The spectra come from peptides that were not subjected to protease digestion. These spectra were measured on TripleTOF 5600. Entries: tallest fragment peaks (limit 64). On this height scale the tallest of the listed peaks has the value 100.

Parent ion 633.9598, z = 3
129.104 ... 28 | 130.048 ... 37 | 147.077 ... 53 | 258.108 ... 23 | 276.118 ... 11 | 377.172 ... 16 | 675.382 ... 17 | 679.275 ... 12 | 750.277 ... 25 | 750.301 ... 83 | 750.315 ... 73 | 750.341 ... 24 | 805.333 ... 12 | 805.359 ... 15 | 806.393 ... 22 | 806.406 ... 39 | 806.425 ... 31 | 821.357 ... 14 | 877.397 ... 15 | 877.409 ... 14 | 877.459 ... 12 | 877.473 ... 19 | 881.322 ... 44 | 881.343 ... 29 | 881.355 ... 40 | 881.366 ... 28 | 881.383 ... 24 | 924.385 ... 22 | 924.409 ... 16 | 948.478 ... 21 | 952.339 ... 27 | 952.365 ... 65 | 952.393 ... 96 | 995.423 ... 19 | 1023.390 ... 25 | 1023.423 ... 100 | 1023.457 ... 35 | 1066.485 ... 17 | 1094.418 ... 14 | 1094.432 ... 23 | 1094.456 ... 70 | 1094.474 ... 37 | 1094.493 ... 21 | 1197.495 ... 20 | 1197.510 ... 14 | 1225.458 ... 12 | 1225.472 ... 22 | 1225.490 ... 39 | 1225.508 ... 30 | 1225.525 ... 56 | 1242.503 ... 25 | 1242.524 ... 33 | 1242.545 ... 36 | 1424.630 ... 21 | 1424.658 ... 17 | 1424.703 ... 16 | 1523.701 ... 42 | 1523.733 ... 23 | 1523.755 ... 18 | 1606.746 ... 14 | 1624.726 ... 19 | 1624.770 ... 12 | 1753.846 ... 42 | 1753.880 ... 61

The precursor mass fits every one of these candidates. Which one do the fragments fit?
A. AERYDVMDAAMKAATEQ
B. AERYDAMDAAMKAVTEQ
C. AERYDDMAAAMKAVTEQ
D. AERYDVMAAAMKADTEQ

Answer C: AERYDDMAAAMKAVTEQ.

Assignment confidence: 99%
Ion assignments: 147.077 (y1+), 276.118 (y2+), 377.172 (y3+), 806.406 (y7+), 877.459 (y8+), 948.478 (y9+), 750.301 (b6+), 881.343 (b7+), 952.393 (b8+), 1023.423 (b9+), 1094.456 (b10+), 1225.490 (b11+), 1424.630 (b13+), 1523.701 (b14+), 1624.726 (b15+), 877.397 (b16++), 130.048 (y1-NH3+), 258.108 (y2-H2O+), 1606.746 (b15-H2O+), 924.385 (a8+), 995.423 (a9+), 1197.495 (a11+)